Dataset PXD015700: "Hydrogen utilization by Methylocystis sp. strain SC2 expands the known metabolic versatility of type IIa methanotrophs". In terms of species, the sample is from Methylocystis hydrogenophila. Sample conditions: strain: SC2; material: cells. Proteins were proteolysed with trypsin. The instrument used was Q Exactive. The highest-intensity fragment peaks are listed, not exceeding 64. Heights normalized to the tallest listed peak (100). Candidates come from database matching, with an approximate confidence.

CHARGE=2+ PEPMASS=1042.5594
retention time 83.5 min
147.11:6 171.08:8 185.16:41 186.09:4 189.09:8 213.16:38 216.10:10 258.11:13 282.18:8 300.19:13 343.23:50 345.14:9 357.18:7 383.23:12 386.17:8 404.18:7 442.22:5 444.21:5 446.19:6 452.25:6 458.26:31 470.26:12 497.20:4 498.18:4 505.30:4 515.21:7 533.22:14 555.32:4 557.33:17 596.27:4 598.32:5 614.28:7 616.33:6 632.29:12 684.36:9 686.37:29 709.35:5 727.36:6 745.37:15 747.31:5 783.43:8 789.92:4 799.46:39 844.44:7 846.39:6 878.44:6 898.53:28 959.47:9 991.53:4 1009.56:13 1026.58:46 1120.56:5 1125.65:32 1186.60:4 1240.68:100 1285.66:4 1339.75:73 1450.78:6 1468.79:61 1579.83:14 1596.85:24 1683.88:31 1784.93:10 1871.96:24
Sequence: IVSTSQEVDVQVLEVDPVK
Match probability: 0.99
Modifications: none
Formula: C91H154N22O33
Calculated mass: 2083.1049 Da
Matched intensity: 87%
Bond coverage: 16 of 18
Neutral mass: 2083.104 Da
Order taken from the database: I1-V2, P17-V18
Fragment annotation: 147.11 = y1, 171.08 = int. ST-H2O, 185.16 = a2, 189.09 = int. ST, 213.16 = b2, 216.10 = int. SQ, 258.11 = int. QE, 282.18 = b3-H2O, 300.19 = b3, 343.23 = y3, 345.14 = int. SQE, 357.18 = int. QEV, 383.23 = b4-H2O, 404.18 = int. STSQ, 444.21 = int. SQEV, 446.19 = int. TSQE, 458.26 = y4, 470.26 = b5-H2O, 557.33 = y5, 598.32 = b6-H2O, 616.33 = b6, 686.37 = y6, 727.36 = b7-H2O, 745.37 = b7, 789.92 = y14-H2O 2+, 799.46 = y7, 844.44 = b8, 898.53 = y8, 959.47 = b9, 1009.56 = y9-NH3, 1026.58 = y9, 1125.65 = y10, 1186.60 = b11, 1240.68 = y11, 1285.66 = b12, 1339.75 = y12, 1450.78 = y13-H2O, 1468.79 = y13, 1579.83 = y14-NH3, 1596.85 = y14, 1683.88 = y15, 1784.93 = y16, 1871.96 = y17